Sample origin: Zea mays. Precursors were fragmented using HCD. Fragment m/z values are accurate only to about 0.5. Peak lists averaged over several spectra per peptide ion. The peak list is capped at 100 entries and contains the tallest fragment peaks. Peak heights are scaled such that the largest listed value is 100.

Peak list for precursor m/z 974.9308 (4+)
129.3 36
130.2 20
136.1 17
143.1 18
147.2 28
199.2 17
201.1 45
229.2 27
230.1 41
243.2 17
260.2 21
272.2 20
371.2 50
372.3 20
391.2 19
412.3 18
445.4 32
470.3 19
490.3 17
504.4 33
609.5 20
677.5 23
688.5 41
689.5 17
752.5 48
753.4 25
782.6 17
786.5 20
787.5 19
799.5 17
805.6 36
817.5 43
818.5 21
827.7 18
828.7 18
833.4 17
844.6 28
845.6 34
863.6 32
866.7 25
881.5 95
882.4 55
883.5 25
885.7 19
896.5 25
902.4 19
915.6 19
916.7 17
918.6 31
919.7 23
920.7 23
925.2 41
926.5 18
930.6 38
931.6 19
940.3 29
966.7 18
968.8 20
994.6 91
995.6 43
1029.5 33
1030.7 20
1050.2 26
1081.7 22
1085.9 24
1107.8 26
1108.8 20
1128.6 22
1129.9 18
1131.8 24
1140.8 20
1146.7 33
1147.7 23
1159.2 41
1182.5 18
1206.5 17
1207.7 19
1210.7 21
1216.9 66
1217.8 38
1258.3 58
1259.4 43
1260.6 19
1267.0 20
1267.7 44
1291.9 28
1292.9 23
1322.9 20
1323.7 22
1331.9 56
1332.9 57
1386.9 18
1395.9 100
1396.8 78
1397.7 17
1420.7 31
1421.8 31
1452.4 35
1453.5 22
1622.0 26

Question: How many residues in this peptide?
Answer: 34 residues long.

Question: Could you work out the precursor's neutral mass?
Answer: It is 3895.694 Da, since (m/z − 1.00728) × 4 gives that value.

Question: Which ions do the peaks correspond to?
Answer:
y1 +K: 147.2
y2 +L: 260.2
y4 +GQ: 445.4
y6 +C(+57.02)M(+15.99): 752.5
y7 +E: 881.5
y8 +L: 994.6
y9 +L: 1107.8
b3 +GLT: 272.2
b7: 688.5
b9 +AH: 896.5
b12 +AQD: 1210.7
b19^2: 1050.2
b20^2 +A: 1085.9
b21^2 +F: 1159.2
b22^2 +D: 1216.9
b23^2 +T: 1267.0
b24^2 +E: 1331.9
b25^2 +Q: 1395.9
b26^2 +L: 1452.4
b26^3: 968.8
y2-NH3: 243.2
b23-H2O^2: 1258.3
b25-H2O^2: 1386.9
a2: 143.1
immonium Y: 136.1
b7 isotope: 689.5
y6 isotope: 753.4
y7 isotope: 882.4
y8 isotope: 995.6
y9 isotope: 1108.8

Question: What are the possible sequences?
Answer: GLTAEESAHAQDYNFDHPDAFDTEQLLEC(+57.02)M(+15.99)GQLK
P(correct): 99%
Other candidates: n/a

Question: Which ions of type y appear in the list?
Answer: y1, y2, y4, y6, y7, y8 and y9.

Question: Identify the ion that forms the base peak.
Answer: Ion b25^2 is the peak at m/z 1395.9: the first 25 residues (GLTAEESAHAQDYNFDHPDAFDTEQ), charge 2+.

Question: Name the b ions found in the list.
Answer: b3, b7, b9, b12, b19, b20, b21, b22, b23, b24, b25 and b26.

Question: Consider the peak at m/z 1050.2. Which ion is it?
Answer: m/z 1050.2 is b19^2: the first 19 residues (GLTAEESAHAQDYNFDHPD), charge 2+.